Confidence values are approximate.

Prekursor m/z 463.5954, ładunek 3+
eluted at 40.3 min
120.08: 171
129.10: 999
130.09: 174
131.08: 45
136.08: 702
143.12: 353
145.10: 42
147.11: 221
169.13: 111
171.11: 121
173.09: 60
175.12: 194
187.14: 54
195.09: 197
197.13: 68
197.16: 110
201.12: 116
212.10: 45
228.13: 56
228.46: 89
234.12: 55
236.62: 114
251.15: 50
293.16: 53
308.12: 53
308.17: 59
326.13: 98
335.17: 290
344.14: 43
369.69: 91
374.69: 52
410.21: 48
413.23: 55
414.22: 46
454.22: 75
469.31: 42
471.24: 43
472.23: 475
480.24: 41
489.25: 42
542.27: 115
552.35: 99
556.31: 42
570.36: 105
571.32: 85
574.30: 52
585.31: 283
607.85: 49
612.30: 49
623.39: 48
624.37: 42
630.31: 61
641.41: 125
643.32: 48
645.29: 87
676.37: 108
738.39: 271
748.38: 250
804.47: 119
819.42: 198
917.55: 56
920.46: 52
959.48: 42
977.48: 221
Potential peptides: {"KLGLGTAYIHGMK": 0.99}
Modified residues: none
Elemental formula: C63H105N17O16S
Theoretical neutral mass: 1387.7646 Da
Precursor mass error: -0.2 ppm
Matched intensity: 73%
Backbone bonds with an ion: 10 of 12
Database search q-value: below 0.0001
Taxon: Homo sapiens
Neutral mass: 1387.764 Da
Order taken from the database: K1-L2, G3-L4
Labelled peaks: 129.10 [y1-H2O]; 136.08 [Imm-Y]; 472.23 [y4]; 143.12 [int. LG-CO]; 335.17 [y3]; 585.31 [y5]; 748.38 [y6]; 147.11 [y1]; 977.48 [y9]; 819.42 [y7]; 195.09 [int. HG]; 130.09 [y1-NH3]; 171.11 [int. LG]; 804.47 [b8]; 236.62 [y4^2]; 570.36 [b6]; 552.35 [b6-H2O]; 326.13 [int. HGM]; 454.22 [y4-H2O]; 173.09 [int. TA]; 308.17 [int. IHG]; 228.13 [int. GLG]; 917.55 [b9]; 293.16 [y5^2]; 574.30 [y11^2]; 920.46 [y8]; 374.69 [y6^2]; 251.15 [int. IH]; 623.39 [b7-H2O]; 410.21 [y7^2]; 414.22 [int. YIH]; 471.24 [int. YIHG]; 624.37 [b7-NH3]; 469.31 [b5]; 145.10 [int. TA-CO]; 489.25 [y9^2]; 959.48 [y9-H2O]; 556.31 [b11^2]; 480.24 [y9-H2O^2]

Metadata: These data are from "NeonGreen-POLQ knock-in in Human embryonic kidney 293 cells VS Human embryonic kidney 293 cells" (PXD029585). Source species: Homo sapiens. Sample conditions: strain: HEK-293T; material: nuclear extract; extract: mNeonGreen-Trap immunoprecipitation. Digestion of the proteins employed trypsin. Fragment spectra were generated by HCD and measured on Orbitrap Exploris 480.